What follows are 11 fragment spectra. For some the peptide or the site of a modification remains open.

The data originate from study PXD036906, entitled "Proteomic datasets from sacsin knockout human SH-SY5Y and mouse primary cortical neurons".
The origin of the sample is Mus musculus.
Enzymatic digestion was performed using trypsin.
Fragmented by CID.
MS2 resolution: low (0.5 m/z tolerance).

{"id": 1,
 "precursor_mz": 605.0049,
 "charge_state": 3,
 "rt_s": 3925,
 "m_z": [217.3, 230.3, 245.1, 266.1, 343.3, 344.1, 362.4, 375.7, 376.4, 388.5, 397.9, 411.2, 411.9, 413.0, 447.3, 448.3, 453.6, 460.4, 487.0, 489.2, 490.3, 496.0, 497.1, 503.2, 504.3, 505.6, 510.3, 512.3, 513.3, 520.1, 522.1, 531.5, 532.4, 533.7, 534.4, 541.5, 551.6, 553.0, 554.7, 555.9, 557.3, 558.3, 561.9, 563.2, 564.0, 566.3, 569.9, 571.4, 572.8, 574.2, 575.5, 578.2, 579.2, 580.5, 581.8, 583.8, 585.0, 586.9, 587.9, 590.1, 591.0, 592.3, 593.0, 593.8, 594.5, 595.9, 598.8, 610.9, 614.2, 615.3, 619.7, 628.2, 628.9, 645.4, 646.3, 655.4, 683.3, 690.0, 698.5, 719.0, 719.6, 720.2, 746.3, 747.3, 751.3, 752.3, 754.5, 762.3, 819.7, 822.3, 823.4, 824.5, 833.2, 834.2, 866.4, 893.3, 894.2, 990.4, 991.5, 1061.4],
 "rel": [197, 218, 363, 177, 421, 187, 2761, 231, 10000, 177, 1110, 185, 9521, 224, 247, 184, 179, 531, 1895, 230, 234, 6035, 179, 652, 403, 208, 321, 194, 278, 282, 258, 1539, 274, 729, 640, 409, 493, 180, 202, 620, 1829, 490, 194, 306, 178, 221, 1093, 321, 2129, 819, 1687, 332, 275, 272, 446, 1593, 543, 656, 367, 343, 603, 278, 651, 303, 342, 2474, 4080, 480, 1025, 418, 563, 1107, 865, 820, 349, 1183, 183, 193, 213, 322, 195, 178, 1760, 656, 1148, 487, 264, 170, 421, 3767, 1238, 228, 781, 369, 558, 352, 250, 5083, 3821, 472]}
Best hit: (tmt)-VVEGHAPFTAASLQR with an M+1 precursor
Chance of being right: 0.99
Competing matches: none in contention
Intensity explained: 63%
Residues the ladder does not order: V1-E3, S12-R15
Marked peaks:
m/z 376.4: b(5)^2+
m/z 411.9: b(6)^2+
m/z 496.0: y(9)^2+
m/z 990.4: y(9)
m/z 598.8: precursor-H2O^3+
m/z 991.5: y(9) 13C
m/z 822.3: b(6)
m/z 557.3: b(3)
m/z 746.3: y(7)
m/z 575.5: b(9)-H2O^2+
m/z 531.5: y(10)^2+
m/z 823.4: b(6) 13C
m/z 655.4: b(11)^2+
m/z 751.3: b(5)
m/z 628.2: y(12)^2+ or y(6)-NH3
m/z 614.2: b(4)
m/z 645.4: y(6)
m/z 574.2: y(5)
m/z 747.3: y(7) 13C
m/z 503.2: y(4)
m/z 558.3: b(3) 13C
m/z 752.3: b(5) 13C
m/z 1061.4: y(10)
m/z 615.3: b(4) 13C
m/z 893.3: y(8)
m/z 646.3: y(6) 13C
m/z 894.2: y(8) 13C
m/z 447.3: y(8)^2+

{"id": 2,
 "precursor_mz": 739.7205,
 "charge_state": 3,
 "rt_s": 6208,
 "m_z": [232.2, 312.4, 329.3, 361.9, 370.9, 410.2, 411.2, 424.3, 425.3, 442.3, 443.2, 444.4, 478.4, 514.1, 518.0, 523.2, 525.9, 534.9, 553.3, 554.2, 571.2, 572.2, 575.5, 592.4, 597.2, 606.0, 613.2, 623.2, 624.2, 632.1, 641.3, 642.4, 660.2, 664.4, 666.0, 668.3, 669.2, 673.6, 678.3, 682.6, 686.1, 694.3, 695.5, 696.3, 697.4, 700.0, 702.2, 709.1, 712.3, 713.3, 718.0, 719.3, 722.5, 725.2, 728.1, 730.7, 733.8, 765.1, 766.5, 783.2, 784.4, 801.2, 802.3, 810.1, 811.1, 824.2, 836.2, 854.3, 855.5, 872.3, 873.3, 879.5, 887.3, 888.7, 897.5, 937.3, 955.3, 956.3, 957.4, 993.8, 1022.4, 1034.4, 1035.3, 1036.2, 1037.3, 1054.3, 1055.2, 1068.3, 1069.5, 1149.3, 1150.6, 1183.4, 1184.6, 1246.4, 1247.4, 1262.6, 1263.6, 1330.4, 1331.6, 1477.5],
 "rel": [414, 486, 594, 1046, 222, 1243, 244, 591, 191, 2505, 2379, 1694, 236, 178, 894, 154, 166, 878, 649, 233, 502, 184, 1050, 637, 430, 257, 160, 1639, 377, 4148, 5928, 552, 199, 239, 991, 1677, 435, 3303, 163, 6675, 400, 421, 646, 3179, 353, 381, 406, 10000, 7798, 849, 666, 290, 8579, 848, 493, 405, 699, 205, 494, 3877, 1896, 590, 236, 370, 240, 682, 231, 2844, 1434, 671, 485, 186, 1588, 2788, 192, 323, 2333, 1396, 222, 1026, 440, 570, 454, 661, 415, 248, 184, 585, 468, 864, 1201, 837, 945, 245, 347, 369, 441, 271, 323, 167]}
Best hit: unidentified

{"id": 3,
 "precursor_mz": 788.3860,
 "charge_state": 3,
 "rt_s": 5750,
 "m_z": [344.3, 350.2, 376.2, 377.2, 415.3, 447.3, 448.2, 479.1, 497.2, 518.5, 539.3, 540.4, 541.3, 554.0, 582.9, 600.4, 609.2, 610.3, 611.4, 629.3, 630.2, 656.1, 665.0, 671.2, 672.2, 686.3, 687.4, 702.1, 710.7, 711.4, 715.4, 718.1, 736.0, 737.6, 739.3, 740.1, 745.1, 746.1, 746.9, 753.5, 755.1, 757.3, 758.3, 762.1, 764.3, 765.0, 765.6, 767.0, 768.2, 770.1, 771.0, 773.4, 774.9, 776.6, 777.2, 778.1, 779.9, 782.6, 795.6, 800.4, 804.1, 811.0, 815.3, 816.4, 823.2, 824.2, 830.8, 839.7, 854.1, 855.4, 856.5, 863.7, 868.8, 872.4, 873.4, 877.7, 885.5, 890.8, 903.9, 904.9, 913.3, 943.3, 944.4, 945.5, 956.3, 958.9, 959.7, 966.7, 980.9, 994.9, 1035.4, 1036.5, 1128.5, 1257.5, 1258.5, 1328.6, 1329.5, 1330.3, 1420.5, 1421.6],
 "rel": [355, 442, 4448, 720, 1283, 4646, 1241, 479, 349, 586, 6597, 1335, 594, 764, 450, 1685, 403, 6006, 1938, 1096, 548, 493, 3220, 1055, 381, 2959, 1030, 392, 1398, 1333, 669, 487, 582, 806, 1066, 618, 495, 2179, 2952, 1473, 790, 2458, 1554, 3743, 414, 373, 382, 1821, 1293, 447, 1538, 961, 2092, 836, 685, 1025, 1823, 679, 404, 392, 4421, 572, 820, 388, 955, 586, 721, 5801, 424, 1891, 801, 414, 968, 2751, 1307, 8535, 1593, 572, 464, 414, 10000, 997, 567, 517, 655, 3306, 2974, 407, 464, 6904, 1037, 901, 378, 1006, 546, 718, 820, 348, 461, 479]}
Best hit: (tmt)-NPDDITQE(cam)EYGEFYK(tmt)
Chance of being right: 0.40
Competing matches: (tmt)-NPDD(cam)ITQEEYGEFYK(tmt) (prob. 0.10); (tmt)-NPD(cam)DITQEEYGEFYK(tmt) (prob. 0.10); (tmt)-NPDDITQEE(cam)YGEFYK(tmt) (prob. 0.05); none of these (prob. 0.35)
Marked peaks (first sequence):
m/z 913.3: b(13)^2+
m/z 994.9: b(14)^2+
m/z 539.3: y(2)
m/z 839.7: b(12)^2+
m/z 376.2: y(1)
m/z 665.0: b(9)^2+
m/z 686.3: y(3)
m/z 872.4: y(5)
m/z 774.9: b(11)^2+
m/z 855.4: y(5)-NH3
m/z 600.4: b(8)^2+
m/z 885.5: b(6)
m/z 540.4: y(2) 13C
m/z 873.4: y(5) 13C
m/z 671.2: b(4)
m/z 1035.4: y(6)
m/z 687.4: y(3) 13C
m/z 815.3: y(4)
m/z 856.5: y(5)-NH3 13C
m/z 377.2: y(1) 13C
m/z 1328.6: b(9)
m/z 582.9: y(7)^2+
m/z 816.4: y(4) 13C
m/z 672.2: b(4) 13C
m/z 344.3: b(1)

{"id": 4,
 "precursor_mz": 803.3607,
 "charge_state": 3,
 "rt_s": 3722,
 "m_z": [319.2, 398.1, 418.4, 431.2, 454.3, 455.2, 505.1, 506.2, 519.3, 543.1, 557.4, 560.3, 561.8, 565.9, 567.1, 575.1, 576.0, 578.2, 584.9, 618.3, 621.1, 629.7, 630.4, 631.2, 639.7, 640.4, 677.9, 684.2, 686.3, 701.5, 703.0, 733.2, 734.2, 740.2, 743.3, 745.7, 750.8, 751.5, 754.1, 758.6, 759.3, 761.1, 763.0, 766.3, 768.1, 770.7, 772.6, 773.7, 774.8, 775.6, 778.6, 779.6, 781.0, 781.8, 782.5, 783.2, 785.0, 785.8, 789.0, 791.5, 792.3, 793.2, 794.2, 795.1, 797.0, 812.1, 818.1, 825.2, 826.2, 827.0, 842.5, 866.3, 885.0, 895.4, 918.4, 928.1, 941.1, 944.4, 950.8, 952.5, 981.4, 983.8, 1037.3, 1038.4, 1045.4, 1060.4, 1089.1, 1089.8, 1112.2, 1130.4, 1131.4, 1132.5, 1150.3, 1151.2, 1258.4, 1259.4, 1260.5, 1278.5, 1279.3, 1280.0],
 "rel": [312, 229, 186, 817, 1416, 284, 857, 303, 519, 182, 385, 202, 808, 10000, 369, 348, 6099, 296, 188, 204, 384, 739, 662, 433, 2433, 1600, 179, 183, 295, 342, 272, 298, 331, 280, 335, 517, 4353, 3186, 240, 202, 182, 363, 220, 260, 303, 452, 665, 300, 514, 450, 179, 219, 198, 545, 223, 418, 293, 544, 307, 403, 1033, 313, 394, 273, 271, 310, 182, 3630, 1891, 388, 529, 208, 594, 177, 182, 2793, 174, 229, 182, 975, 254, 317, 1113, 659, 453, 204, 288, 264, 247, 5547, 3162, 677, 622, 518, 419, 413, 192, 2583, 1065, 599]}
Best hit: (tmt)-STC(cam)SC(cam)PDLQPN(deam)GQDLGESGR
Chance of being right: 0.95
Competing matches: none in contention
Intensity explained: 49%
Residues the ladder does not order: S1-C3, S4-C5, P6-D7, P10-G12, G16-E17, S18-R20
Marked peaks:
m/z 565.9: y(11)^2+
m/z 1130.4: y(11)
m/z 825.2: b(5)
m/z 1131.4: y(11) 13C
m/z 1278.5: b(9)
m/z 639.7: b(9)^2+
m/z 826.2: b(5) 13C
m/z 1037.3: b(7)
m/z 1279.3: b(9) 13C
m/z 792.3: y(15)^2+
m/z 952.5: b(15)^2+
m/z 505.1: y(5)
m/z 431.2: y(8)^2+
m/z 629.7: y(12)^2+
m/z 1038.4: b(7) 13C
m/z 1150.3: b(8)
m/z 1151.2: b(8) 13C
m/z 1045.4: b(17)^2+
m/z 1258.4: y(12)
m/z 1259.4: y(12) 13C
m/z 506.2: y(5) 13C
m/z 733.2: y(7)
m/z 578.2: b(3)
m/z 686.3: y(13)^2+
m/z 618.3: y(6)

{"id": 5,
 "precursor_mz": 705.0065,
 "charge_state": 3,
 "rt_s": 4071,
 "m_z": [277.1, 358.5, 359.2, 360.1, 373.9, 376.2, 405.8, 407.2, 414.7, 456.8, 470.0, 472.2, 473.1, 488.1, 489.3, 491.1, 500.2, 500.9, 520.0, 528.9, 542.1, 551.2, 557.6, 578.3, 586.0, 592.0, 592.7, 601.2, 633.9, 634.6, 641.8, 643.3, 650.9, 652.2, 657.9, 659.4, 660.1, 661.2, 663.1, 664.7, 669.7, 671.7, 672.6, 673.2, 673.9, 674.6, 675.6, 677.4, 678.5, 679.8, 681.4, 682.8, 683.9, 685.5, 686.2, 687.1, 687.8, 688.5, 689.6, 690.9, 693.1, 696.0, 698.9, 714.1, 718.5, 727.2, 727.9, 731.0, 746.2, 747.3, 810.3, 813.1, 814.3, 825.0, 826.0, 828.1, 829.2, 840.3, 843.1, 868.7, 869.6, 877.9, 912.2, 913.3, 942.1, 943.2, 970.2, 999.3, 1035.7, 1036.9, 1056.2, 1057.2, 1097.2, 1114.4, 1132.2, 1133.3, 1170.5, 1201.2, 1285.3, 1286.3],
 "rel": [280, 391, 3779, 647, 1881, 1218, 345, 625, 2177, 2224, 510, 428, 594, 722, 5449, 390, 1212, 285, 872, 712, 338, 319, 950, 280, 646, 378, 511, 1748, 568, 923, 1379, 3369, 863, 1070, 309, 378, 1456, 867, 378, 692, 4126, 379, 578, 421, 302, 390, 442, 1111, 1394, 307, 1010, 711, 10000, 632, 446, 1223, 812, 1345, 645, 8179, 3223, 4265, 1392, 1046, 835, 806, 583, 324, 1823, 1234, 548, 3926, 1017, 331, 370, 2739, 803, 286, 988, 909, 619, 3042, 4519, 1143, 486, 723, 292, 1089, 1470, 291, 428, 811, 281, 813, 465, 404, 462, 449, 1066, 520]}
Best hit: (tmt)-ASYYVVSGNDPAN(deam)GEPSR
Chance of being right: 0.90
Competing matches: none in contention
Intensity explained: 37%
Residues the ladder does not order: A1-Y3, Y4-V5, P11-A12, N13-G14, P16-R18
Marked peaks:
m/z 912.2: b(6)
m/z 813.1: b(14)^2+ or b(5)
m/z 359.2: y(3)
m/z 643.3: b(10)^2+
m/z 877.9: b(15)^2+
m/z 828.1: y(8)
m/z 456.8: b(6)^2+
m/z 414.7: y(8)^2+
m/z 601.2: y(12)^2+
m/z 660.1: y(6)
m/z 698.9: precursor-H2O^3+
m/z 913.3: b(6) 13C
m/z 999.3: b(7)
m/z 1285.3: b(10)
m/z 714.1: b(4) or y(7)-NH3
m/z 557.6: y(11)^2+
m/z 868.7: b(15)-H2O^2+
m/z 650.9: y(13)^2+
m/z 1114.4: y(11)
m/z 1057.2: y(10)
m/z 727.2: b(12)^2+
m/z 829.2: y(8) 13C
m/z 943.2: y(9)
m/z 488.1: y(4)
m/z 810.3: y(8)-H2O
m/z 1286.3: b(10) 13C
m/z 470.0: y(4)-H2O
m/z 1170.5: b(9)
m/z 1201.2: y(12)
m/z 472.2: y(9)^2+
m/z 1056.2: b(8)
m/z 551.2: b(3)

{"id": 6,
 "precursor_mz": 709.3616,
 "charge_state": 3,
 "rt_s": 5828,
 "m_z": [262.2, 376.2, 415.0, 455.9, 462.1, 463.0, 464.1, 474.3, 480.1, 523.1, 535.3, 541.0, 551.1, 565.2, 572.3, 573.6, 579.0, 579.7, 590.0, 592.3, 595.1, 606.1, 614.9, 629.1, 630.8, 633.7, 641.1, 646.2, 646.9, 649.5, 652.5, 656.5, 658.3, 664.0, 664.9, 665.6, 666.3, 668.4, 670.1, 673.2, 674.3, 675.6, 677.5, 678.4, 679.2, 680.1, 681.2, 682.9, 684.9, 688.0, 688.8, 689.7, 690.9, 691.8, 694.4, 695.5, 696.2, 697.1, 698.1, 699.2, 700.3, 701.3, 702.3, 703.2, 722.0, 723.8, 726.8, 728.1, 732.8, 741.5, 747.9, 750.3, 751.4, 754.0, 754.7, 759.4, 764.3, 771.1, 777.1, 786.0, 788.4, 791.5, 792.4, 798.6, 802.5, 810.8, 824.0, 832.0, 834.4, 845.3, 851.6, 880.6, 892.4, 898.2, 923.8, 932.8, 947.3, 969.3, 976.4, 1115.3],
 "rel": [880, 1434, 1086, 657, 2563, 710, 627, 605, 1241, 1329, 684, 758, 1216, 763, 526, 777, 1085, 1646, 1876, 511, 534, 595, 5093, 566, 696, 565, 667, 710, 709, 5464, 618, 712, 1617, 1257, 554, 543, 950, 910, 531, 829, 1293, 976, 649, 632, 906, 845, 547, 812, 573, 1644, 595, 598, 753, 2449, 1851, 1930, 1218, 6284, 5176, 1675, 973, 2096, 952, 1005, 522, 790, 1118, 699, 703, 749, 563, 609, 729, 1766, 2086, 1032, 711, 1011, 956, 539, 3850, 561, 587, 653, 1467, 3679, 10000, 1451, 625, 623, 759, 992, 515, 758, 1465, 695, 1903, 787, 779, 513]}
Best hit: (tmt)-GQETSTNPIASIFAW(diox)SR
Chance of being right: 0.40
Competing matches: none of these (prob. 0.60)
Marked peaks:
m/z 824.0: b(14)^2+
m/z 649.5: b(11)-H2O^2+
m/z 614.9: b(10)^2+
m/z 788.4: b(13)^2+
m/z 462.1: y(3)-H2O
m/z 947.3: b(7)
m/z 579.7: b(9)^2+
m/z 658.3: b(11)^2+
m/z 523.1: b(8)^2+
m/z 480.1: y(3)
m/z 551.1: y(4)
m/z 262.2: y(2)
m/z 741.5: y(13)^2+
m/z 463.0: y(3)-H2O 13C

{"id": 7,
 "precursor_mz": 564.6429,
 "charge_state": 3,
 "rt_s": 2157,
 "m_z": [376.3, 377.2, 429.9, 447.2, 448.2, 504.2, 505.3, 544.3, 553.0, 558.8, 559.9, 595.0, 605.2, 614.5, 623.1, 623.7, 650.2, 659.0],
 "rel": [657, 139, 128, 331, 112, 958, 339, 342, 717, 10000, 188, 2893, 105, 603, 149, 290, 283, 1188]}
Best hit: (tmt)-AVINC(cam)ADNTGAK(tmt)
Chance of being right: 0.90
Competing matches: none in contention
Intensity explained: 87%
Termini: one end was not made by the enzyme
Residues the ladder does not order: A1-N8
Marked peaks:
m/z 558.8: precursor-H2O^3+
m/z 595.0: b(9)^2+
m/z 659.0: b(11)^2+
m/z 504.2: y(3)
m/z 376.3: y(1)
m/z 544.3: b(8)^2+
m/z 505.3: y(3) 13C
m/z 447.2: y(2)
m/z 377.2: y(1) 13C
m/z 448.2: y(2) 13C

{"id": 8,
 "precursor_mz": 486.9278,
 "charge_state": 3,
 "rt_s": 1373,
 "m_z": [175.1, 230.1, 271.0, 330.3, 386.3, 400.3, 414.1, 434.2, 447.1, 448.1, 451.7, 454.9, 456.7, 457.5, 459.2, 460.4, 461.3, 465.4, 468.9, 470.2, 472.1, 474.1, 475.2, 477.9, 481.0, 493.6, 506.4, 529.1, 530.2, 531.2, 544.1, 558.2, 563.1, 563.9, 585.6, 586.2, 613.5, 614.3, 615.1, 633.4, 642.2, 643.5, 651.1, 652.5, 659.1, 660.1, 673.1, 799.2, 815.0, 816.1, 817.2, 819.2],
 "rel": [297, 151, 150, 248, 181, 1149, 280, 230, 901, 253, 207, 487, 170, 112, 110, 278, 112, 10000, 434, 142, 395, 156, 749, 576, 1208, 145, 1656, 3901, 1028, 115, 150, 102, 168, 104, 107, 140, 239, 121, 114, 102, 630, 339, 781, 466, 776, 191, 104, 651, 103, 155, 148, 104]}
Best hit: (tmt)-GTGRGGGGGGGGGAPR with an M+2 precursor
Chance of being right: 0.45
Competing matches: none of these (prob. 0.55)
Marked peaks:
m/z 529.1: b(12)^2+
m/z 506.4: y(13)^2+
m/z 400.3: y(4) or y(11)^2+
m/z 799.2: y(11)
m/z 175.1: y(1)

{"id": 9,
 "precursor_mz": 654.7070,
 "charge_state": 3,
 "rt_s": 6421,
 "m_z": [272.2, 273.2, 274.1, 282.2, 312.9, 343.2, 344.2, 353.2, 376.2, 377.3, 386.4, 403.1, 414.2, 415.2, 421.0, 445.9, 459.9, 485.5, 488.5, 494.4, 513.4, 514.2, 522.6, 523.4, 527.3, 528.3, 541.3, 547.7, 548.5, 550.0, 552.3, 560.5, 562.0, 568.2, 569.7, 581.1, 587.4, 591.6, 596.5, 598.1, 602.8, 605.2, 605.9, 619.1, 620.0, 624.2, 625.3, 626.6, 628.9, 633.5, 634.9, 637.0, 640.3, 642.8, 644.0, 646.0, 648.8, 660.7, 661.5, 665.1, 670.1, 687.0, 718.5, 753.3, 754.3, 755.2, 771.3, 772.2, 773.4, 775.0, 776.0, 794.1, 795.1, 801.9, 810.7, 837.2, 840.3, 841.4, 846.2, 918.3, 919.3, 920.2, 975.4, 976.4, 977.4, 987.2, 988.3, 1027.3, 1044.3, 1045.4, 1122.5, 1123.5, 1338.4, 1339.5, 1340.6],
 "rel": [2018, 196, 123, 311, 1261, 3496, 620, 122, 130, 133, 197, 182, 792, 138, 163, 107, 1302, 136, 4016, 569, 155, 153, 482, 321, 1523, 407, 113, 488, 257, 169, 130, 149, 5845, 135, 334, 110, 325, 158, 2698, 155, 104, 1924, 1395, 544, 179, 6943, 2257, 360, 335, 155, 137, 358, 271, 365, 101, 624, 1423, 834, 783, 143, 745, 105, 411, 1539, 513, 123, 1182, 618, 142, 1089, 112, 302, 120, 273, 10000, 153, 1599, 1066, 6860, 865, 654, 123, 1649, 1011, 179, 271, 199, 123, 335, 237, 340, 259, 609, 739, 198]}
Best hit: (tmt)-LALPFFGFSEPLAAPR
Chance of being right: 0.99
Competing matches: none in contention
Intensity explained: 77%
Termini: one end was not made by the enzyme
Residues the ladder does not order: L1-F5, E10-A14, P15-R16
Marked peaks:
m/z 810.7: b(13)^2+ or y(15)^2+
m/z 624.2: y(6) or b(4)
m/z 846.2: b(14)^2+
m/z 562.0: b(8)^2+
m/z 488.5: b(7)^2+
m/z 343.2: y(3) or b(1)
m/z 596.5: y(11)^2+ or b(9)-H2O^2+
m/z 272.2: y(2)
m/z 605.2: b(9)^2+
m/z 975.4: b(7)
m/z 840.3: y(8)
m/z 753.3: y(7)
m/z 527.3: y(5) or b(3)
m/z 648.8: precursor-H2O^3+
m/z 459.9: b(6)^2+
m/z 312.9: y(6)^2+ or b(4)^2+
m/z 771.3: b(5)
m/z 775.0: y(14)^2+ or b(12)^2+
m/z 841.4: y(8) 13C
m/z 976.4: b(7) 13C
m/z 918.3: b(6)
m/z 660.7: b(10)-H2O^2+ or y(12)-H2O^2+
m/z 919.3: b(6) 13C
m/z 772.2: b(5) 13C
m/z 494.4: y(9)^2+
m/z 754.3: y(7) 13C
m/z 522.6: y(10)^2+
m/z 1122.5: b(8)
m/z 1044.3: y(10)
m/z 987.2: y(9)
m/z 1123.5: b(8) 13C
m/z 1045.4: y(10) 13C
m/z 988.3: y(9) 13C

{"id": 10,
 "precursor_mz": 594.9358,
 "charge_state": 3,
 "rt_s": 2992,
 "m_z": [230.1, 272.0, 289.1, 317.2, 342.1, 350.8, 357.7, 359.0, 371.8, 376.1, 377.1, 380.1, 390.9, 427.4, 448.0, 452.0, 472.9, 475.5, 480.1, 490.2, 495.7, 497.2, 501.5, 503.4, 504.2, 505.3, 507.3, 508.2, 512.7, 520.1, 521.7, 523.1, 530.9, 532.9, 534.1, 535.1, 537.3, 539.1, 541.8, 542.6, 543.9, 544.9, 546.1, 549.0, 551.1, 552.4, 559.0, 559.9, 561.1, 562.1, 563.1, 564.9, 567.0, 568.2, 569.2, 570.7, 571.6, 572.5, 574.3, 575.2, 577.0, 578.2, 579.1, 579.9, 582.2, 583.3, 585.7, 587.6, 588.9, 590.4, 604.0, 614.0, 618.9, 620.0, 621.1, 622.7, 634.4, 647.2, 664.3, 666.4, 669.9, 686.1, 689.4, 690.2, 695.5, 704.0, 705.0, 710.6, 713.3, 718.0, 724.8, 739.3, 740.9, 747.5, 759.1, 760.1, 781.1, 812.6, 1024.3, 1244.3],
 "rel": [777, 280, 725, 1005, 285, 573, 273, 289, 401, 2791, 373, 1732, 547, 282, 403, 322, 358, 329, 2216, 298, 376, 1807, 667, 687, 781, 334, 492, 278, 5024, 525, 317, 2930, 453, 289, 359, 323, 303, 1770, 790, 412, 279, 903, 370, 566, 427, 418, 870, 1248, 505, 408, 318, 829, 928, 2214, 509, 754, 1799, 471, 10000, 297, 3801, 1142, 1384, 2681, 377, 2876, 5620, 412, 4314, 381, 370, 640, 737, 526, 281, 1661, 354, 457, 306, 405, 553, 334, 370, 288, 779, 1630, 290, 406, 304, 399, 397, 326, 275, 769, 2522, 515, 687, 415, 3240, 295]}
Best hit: (tmt)-SWYDNEYGYSNR
Chance of being right: 0.99
Competing matches: none in contention
Intensity explained: 34%
Termini: one end was not made by the enzyme
Residues the ladder does not order: W2-Y3, D4-E6, Y7-G8, S10-R12
Marked peaks:
m/z 585.7: b(7)-H2O^2+ or b(7)-NH3^2+
m/z 512.7: b(6)^2+
m/z 588.9: precursor-H2O^3+
m/z 1024.3: b(6)
m/z 376.1: y(3)
m/z 759.1: y(6)
m/z 539.1: y(4)
m/z 380.1: y(6)^2+
m/z 622.7: b(8)^2+
m/z 704.0: b(9)^2+
m/z 579.1: y(5)-NH3
m/z 317.2: b(1)
m/z 559.0: y(9)^2+
m/z 760.1: y(6) 13C
m/z 377.1: y(3) 13C
m/z 1244.3: b(8)

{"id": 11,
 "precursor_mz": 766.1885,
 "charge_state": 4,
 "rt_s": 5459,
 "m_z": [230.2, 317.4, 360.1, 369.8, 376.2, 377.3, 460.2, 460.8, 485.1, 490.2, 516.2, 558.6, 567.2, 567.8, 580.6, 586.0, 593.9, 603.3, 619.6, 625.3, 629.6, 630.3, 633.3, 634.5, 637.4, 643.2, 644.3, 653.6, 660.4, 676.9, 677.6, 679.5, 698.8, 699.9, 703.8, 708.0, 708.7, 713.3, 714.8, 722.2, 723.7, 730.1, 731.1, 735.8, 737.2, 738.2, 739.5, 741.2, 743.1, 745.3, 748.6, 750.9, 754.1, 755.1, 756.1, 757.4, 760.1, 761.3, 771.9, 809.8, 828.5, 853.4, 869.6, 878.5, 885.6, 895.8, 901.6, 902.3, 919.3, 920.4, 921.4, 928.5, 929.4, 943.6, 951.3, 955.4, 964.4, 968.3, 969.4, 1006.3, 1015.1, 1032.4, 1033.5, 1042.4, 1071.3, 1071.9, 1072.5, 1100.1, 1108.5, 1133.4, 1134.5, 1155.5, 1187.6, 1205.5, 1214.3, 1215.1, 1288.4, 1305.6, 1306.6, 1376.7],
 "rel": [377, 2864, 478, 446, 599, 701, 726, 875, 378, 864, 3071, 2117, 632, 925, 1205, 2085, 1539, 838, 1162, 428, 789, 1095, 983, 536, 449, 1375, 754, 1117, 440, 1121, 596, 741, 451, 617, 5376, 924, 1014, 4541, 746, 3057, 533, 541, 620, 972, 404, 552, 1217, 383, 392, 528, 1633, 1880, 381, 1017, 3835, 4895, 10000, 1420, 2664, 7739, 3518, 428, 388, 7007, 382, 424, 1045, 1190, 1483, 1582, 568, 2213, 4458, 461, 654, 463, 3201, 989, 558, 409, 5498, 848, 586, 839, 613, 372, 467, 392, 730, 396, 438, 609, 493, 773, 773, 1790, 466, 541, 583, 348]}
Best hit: (tmt)-AALGTLYLTATHVIFVENAPDTRK(tmt) with an M+2 precursor
Chance of being right: 0.80
Competing matches: (tmt)-AALGTLYLTATHVIFVEN(deam)APDTRK(tmt) with an M+1 precursor (prob. 0.15)
Marked peaks (first sequence):
m/z 760.1: y(11)^2+
m/z 809.8: y(12)^2+
m/z 878.5: y(13)^2+
m/z 756.1: b(6)
m/z 828.5: b(14)^2+
m/z 964.4: y(15)^2+
m/z 722.2: b(12)^2+
m/z 771.9: b(13)^2+
m/z 928.5: y(14)^2+
m/z 919.3: b(7)
m/z 643.2: b(5)
m/z 676.9: y(16)^3+
m/z 901.6: b(15)^2+
m/z 633.3: y(3)
m/z 1032.4: b(8)
m/z 644.3: b(5) 13C
m/z 376.2: y(1)
m/z 1033.5: b(8) 13C
m/z 738.2: b(6)-H2O
m/z 1305.6: b(11)
m/z 634.5: y(3) 13C
m/z 625.3: b(5)-H2O
m/z 1133.4: b(9)
m/z 485.1: b(3)